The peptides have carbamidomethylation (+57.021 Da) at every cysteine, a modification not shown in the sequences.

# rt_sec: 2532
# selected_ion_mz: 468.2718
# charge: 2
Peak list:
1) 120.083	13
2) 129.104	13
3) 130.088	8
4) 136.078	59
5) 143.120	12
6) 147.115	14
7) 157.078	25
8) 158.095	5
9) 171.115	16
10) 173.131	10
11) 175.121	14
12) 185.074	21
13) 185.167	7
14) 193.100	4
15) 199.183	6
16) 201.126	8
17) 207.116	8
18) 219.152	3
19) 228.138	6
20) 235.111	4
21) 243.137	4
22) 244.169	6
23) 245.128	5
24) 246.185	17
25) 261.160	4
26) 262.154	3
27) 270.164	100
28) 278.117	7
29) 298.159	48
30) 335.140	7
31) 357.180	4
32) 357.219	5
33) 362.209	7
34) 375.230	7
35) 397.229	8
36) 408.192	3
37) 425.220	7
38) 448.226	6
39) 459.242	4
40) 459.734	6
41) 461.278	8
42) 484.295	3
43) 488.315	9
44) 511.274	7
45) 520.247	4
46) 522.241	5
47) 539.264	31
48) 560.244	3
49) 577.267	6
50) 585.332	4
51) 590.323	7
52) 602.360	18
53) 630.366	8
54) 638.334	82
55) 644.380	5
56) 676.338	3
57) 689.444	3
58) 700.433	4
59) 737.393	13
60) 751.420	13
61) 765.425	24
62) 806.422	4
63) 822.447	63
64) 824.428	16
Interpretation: LGYNLEVK (prob. 99%)
Chemical formula: C43H70N10O13; Bonds covered: 7 of 7; Neutral mass: 934.529 Da; Stretches of unproven order: none
Labelled peaks: 129.104 [y1-H2O], 130.088 [y1-NH3], 136.078 [imm. Y], 143.120 [a2], 147.115 [y1], 171.115 [b2], 246.185 [y2], 335.140 [internal GYN], 357.180 [internal NLE], 357.219 [y3-H2O], 375.230 [y3], 448.226 [b4], 488.315 [y4], 520.247 [internal YNLE], 585.332 [y5-NH3], 602.360 [y5], 765.425 [y6], 822.447 [y7]

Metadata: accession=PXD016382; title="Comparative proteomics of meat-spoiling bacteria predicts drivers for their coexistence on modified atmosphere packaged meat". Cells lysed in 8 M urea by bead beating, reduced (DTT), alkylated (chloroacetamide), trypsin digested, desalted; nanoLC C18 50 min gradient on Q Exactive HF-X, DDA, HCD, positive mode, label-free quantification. Cleavage enzyme: trypsin. The measurements used Q Exactive HF-X as the mass spectrometer and HCD for fragmentation.